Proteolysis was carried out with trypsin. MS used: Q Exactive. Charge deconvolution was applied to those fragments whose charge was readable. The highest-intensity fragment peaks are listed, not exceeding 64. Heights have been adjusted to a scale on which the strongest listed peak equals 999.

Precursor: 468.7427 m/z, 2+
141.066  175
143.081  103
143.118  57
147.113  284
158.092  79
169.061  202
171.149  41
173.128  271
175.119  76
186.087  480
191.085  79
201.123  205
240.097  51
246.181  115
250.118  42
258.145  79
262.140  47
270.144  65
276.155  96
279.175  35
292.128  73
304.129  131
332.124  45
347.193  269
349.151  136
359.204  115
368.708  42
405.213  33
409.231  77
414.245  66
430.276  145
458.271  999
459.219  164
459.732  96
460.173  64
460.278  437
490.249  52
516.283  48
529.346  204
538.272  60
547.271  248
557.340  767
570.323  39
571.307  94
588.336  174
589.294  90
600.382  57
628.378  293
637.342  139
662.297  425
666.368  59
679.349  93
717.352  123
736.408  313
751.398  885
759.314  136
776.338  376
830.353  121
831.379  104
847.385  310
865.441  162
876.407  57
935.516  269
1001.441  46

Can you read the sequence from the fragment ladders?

The precursor ion at m/z 468.7427 carries charge 2+, so its neutral mass is 935.471 Da.

y series, C-terminal residue first, counted from water plus a proton (19.018):
y1 147.113: +128.095 = K
y2 276.155: +129.042 = E
y3 347.193: +71.038 = A
y4 460.278: +113.085 = L/I
y5 588.336: +128.058 = Q
y6 751.398: +163.062 = Y
y7 865.441: +114.043 = N
Gap from the last y ion to MH+: 71.04 = A

b-ion series, N-terminus onward, starting at 1.007 (a proton):
b2 186.087: +185.080 = a gap (could be A + N, or G + Q, in either order)
b3 349.151: +163.064 = Y

The matched peptide reads ANYQLAEK and has a calculated mass of 935.471 Da. The masses do not tell L from I, so that choice is not read from the ladders.

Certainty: very strong
Matched peaks: 147.113 -> y(1), 158.092 -> a(2), 169.061 -> b(2)-NH3, 186.087 -> b(2), 258.145 -> y(2)-H2O, 276.155 -> y(2), 332.124 -> b(3)-NH3, 347.193 -> y(3), 349.151 -> b(3), 405.213 -> internal YQL, 460.278 -> y(4), 570.323 -> y(5)-H2O, 571.307 -> y(5)-NH3, 588.336 -> y(5), 751.398 -> y(6), 865.441 -> y(7)